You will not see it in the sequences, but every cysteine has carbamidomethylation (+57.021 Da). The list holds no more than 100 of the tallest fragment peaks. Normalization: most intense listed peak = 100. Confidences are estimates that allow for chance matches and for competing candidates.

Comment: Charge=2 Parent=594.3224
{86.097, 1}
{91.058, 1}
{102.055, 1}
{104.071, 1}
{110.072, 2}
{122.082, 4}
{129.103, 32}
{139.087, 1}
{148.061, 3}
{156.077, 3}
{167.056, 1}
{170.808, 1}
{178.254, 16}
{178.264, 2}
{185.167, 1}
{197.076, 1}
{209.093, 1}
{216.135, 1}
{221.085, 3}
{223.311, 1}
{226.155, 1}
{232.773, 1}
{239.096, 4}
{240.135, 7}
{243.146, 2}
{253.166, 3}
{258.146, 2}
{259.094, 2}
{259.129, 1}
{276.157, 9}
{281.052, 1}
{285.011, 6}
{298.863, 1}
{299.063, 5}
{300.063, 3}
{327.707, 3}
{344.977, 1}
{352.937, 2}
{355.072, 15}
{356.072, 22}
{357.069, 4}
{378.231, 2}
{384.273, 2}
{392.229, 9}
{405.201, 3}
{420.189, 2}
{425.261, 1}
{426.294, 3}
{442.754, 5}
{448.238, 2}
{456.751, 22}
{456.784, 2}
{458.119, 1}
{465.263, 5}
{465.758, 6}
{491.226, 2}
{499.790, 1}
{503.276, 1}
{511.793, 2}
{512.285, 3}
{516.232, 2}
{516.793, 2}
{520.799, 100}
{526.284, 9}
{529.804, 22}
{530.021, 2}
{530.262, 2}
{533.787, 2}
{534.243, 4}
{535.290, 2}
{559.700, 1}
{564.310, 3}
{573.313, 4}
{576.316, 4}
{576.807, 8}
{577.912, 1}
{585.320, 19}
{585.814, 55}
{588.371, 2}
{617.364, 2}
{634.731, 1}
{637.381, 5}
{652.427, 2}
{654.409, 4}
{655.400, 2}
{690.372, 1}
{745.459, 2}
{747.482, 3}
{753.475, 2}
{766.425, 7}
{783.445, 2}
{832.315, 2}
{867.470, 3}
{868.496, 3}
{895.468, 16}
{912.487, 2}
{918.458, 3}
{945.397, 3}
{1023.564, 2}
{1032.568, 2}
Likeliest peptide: LRRVEEEKE
P(correct): 0.99
Modifications: none; Elemental formula: C49H86N16O18; Monoisotopic mass: 1186.6306 Da; Precursor mass error: -0.3 ppm; Explained intensity: 52%; Bonds covered: 6 of 8; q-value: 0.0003; Protein match: A-kinase anchor protein 17A (AKAP17A, Q02040); Residues: 414-422; Taxon: Homo sapiens; Measured neutral mass: 1186.630 Da; Stretches of unproven order: L1-R2, V4-E5
Annotation:
- b8^2+, 520.799
- parent-17^2+, 585.814
- b7^2+, 456.751
- parent-18^2+, 585.320
- b7-17, 895.468
- y2, 276.157
- b6^2+, 392.229
- b6-17, 766.425
- b5-17, 637.381
- y4, 534.243
- b5, 654.409
- y7, 918.458
- b8-17^2+, 512.285
- y1, 148.061
- y3, 405.201
- b5^2+, 327.707
- b2-17, 253.166
- b3, 426.294
- b8-18^2+, 511.793
- b7, 912.487
- y4-18, 516.232
- b6, 783.445
- b8-17, 1023.564
- y2-18, 258.146
- b7-17^2+, 448.238
- internal EE, 259.094
- imm E, 102.055
- imm L/I, 86.097
- y2-17, 259.129

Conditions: The sample derives from Homo sapiens. The sample: material: cell lysate affinity pull-down; extract: anti-HA pull-down. Proteolytic enzyme: Glu-C. Fragmentation was carried out by HCD, with Orbitrap Fusion Lumos as the instrument.